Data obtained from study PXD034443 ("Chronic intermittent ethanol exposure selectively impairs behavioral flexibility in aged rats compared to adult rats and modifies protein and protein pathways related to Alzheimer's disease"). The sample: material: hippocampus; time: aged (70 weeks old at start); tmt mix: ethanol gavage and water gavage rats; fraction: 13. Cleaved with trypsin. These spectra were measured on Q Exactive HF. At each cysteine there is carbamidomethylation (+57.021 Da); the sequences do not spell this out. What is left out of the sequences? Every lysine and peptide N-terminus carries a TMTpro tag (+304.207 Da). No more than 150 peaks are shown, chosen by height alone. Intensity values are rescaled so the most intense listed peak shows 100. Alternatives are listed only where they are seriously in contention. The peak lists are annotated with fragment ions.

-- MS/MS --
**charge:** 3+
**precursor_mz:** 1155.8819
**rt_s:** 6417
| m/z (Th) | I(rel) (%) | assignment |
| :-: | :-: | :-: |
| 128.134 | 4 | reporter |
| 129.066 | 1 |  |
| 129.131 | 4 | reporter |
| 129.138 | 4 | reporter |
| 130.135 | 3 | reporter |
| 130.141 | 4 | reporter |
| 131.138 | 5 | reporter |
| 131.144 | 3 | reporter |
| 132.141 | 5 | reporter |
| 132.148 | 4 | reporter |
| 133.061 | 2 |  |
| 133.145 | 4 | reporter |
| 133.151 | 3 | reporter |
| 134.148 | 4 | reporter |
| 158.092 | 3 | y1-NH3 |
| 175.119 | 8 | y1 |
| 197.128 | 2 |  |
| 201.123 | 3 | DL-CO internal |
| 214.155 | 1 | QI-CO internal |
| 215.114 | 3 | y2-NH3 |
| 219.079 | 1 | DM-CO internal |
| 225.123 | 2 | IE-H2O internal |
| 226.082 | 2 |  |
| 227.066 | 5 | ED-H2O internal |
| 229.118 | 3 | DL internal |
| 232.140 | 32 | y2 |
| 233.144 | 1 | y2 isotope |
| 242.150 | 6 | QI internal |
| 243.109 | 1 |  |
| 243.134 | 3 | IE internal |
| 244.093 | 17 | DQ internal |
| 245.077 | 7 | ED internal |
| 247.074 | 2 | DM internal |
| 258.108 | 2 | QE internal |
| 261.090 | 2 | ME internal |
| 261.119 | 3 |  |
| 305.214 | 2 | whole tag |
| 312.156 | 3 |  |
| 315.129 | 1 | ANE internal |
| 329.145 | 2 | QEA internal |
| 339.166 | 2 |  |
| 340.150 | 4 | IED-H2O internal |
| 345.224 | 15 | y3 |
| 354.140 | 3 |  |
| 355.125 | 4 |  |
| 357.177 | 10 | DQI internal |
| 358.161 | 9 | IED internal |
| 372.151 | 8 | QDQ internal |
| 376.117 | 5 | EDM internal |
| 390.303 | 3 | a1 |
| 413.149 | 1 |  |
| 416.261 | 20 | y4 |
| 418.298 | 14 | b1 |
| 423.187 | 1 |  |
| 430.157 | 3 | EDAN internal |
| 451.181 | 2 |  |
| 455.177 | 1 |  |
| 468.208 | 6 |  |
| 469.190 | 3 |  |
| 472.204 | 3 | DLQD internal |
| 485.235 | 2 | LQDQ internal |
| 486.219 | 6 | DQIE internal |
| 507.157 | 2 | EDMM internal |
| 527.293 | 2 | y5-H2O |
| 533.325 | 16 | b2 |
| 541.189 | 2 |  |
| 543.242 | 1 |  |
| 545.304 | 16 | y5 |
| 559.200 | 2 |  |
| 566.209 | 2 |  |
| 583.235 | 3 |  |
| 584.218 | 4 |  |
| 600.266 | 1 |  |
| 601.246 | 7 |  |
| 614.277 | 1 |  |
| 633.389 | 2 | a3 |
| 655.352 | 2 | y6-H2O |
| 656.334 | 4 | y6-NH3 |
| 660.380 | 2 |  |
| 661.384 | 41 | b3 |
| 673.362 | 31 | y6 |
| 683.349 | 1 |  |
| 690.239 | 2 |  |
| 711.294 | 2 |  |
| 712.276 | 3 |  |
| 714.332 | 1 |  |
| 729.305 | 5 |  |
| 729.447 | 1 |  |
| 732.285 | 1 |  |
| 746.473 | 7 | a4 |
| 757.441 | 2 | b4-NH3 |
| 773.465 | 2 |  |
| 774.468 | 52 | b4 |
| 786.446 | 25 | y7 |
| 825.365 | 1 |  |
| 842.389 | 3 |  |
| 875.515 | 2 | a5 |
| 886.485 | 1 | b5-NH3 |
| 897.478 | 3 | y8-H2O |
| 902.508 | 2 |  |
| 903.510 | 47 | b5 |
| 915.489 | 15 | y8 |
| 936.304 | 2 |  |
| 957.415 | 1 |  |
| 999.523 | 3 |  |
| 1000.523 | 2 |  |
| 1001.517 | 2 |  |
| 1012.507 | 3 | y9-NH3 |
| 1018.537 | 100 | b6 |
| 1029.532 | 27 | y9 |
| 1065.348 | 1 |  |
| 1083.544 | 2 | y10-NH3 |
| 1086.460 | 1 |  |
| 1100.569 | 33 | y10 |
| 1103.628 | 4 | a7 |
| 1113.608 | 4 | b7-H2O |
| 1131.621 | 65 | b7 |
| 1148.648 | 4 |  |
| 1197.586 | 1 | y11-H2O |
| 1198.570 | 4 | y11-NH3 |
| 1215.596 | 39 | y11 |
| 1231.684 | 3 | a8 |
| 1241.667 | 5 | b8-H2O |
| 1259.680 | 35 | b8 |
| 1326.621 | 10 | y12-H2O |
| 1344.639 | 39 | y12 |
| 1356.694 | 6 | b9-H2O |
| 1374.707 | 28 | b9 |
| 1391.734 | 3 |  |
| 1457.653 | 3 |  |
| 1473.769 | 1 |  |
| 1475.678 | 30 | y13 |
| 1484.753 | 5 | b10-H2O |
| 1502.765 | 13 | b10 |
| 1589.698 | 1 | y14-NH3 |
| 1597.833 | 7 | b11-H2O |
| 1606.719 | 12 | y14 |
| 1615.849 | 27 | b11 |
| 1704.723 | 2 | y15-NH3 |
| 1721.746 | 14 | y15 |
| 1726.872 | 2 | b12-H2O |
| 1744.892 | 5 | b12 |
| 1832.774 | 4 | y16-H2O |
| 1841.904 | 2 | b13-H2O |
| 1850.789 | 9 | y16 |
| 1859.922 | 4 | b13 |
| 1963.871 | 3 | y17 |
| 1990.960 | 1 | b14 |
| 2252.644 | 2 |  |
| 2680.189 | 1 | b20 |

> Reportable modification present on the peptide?
The answer is no.

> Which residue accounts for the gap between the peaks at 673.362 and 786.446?
The interval measures 113.084 and matches leucine or isoleucine (L/I), residue mass 113.084.

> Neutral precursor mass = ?
Taking the proton mass 1.00728 off the m/z and then multiplying by 3 gives 3464.624 Da.

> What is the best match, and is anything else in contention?
IDQIEDLQDQLEDMMEDANEIQEALGR
Confidence: 0.99

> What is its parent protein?
Charged multivesicular body protein 5 (Chmp5, Q4QQV8), residues 125 to 151.

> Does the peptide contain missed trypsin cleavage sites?
Count: 0.

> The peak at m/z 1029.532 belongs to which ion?
m/z: 1029.532 | Ion: y9 | Description: the last 9 residues (NEIQEALGR), charge 1+